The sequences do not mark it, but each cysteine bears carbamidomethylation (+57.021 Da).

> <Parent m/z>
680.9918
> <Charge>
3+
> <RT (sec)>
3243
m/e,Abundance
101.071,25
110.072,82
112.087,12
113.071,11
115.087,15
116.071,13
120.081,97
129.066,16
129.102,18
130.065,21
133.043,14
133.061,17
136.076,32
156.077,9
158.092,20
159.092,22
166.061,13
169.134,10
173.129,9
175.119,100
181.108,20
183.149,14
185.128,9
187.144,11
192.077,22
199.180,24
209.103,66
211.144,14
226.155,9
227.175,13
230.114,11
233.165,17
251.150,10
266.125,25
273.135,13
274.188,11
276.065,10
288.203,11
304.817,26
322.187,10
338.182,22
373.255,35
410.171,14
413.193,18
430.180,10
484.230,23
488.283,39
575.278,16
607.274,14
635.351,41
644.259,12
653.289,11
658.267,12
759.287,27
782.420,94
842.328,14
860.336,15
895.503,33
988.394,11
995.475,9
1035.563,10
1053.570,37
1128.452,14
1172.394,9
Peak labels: 101.07 [Imm-Q] | 110.07 [Imm-H] | 112.09 [Imm-R-NH3] | 120.08 [Imm-F] | 133.04 [Imm-C(cam)] | 158.09 [y(1)-NH3] | 175.12 [y(1)] | 181.11 [a(2)] | 209.10 [b(2)] | 230.11 [int TQ] | 266.13 [b(3)] | 274.19 [y(2)] | 276.07 [int CD] | 373.26 [y(3)] | 410.17 [int FFD] | 413.19 [b(4)] | 484.23 [b(5)] | 488.28 [y(4)] | 635.35 [y(5)] | 644.26 [b(6)] | 759.29 [b(7)] | 782.42 [y(6)] | 842.33 [b(8)-H2O] | 860.34 [b(8)] | 895.50 [y(7)] | 988.39 [b(9)] | 1035.56 [y(9)-H2O] | 1053.57 [y(9)] | 1128.45 [b(11)-H2O]
Best candidate: AHGFACDTQGTLFFDVVR (secure, 99%)
Calculated mass: 2039.9523 Da | Explained intensity: 64% | Bonds covered: 15 of 17 | Protein: DNA-cytosine methyltransferase (dcm, P0AEE0) | Residues: 194-211 | Protein's organism: Escherichia coli | Measured neutral mass: 2039.954 Da | Residues whose order the peaks leave open: A1-H2, G10-T11

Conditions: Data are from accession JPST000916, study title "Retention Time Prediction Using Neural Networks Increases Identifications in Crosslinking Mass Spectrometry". The sample is from Escherichia coli. The sample: strain: K-12 BW25113; material: cell lysate (soluble high molecular weight proteome); treatment: crosslinked with disuccinimidyl suberate; extract: SEC fractions pooled, SCX and hSAX fractionation; fraction: SCX 18, hSAX 10. Proteolysis was carried out with trypsin. Acquisition was done on Q Exactive.